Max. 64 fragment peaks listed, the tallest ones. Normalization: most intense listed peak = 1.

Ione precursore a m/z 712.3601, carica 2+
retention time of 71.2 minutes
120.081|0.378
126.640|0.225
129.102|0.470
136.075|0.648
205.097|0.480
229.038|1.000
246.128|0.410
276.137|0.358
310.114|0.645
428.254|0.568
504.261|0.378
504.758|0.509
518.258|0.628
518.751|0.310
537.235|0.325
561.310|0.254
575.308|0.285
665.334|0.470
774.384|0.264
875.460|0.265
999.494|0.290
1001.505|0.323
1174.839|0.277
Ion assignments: y1 at 205.097; y2 at 276.137; b3 at 310.114; b9^2 at 518.258; b5 at 537.235; b6 at 665.334; b8 at 875.460; y8 at 1001.505
Proposed peptide: DGHLNKPIC(cam)IAW
Confidence in the match: 0.99
Calculated monoisotopic mass: 1422.7078 Da | Precursor error: -1.5 ppm | Backbone bonds with an ion: 8 of 11 | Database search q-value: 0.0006 | Organism: Homo sapiens | Observed mass: 1422.706 Da | Peptide ends: one end was not made by the enzyme

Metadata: The sample is from Homo sapiens. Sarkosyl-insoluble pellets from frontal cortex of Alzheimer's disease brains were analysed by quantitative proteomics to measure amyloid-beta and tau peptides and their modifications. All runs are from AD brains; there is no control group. Sample conditions: material: frontal cortex; clinical group: Alzheimer's disease. Digestion was done with trypsin. The instrument in this experiment was Orbitrap Eclipse; ions were fragmented by HCD.